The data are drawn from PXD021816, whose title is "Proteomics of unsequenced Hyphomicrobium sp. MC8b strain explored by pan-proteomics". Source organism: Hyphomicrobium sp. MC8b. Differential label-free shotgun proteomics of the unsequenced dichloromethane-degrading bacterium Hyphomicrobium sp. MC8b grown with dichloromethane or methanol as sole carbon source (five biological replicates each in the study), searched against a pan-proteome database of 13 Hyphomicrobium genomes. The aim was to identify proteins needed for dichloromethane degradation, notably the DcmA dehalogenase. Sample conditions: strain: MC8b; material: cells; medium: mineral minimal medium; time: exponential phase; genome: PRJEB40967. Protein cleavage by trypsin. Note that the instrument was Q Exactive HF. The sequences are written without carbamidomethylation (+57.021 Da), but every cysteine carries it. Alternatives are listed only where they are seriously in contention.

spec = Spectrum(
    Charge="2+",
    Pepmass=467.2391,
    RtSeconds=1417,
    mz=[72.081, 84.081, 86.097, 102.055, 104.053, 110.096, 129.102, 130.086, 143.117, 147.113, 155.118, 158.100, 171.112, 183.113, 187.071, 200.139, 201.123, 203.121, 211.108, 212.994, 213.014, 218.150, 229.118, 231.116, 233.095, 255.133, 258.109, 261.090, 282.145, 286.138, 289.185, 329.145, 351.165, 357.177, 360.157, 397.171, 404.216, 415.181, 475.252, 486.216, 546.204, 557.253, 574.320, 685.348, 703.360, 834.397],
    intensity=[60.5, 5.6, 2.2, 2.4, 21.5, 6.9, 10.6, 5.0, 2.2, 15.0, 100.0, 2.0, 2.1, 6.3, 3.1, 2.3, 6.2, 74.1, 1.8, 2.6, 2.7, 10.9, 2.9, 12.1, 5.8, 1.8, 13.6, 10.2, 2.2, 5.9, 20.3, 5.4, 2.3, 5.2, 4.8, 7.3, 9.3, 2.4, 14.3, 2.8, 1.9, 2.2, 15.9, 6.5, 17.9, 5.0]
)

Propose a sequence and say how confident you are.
{"VMEVADAAK": "99%"}

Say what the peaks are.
[(147.113, "y1"), (218.150, "y2"), (289.185, "y3"), (404.216, "y4"), (475.252, "y5"), (574.320, "y6"), (703.360, "y7"), (834.397, "y8"), (231.116, "b2"), (360.157, "b3"), (129.102, "y1-H2O"), (130.086, "y1-NH3"), (200.139, "y2-H2O"), (201.123, "y2-NH3"), (685.348, "y7-H2O"), (203.121, "a2"), (143.117, "internal VA-CO"), (171.112, "internal VA"), (187.071, "internal AD"), (211.108, "internal EV-H2O"), (229.118, "internal EV"), (233.095, "internal ME-CO"), (258.109, "internal ADA"), (261.090, "internal ME"), (286.138, "internal VAD"), (329.145, "internal ADAA"), (357.177, "internal VADA"), (415.181, "internal EVAD"), (72.081, "V immonium"), (84.081, "K-NH3 immonium"), (102.055, "E immonium"), (104.053, "M immonium")]

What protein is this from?
Ketol-acid reductoisomerase (NADP(+)) (ilvC, A0A1I7N3V1, Hyphomicrobium facile), residues 64 to 72 (not unique: other genes encoding it, 1).

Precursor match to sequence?
That is an error of -0.1 ppm, since the calculated m/z is 467.2391.

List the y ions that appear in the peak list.
y1, y2, y3, y4, y5, y6, y7 and y8.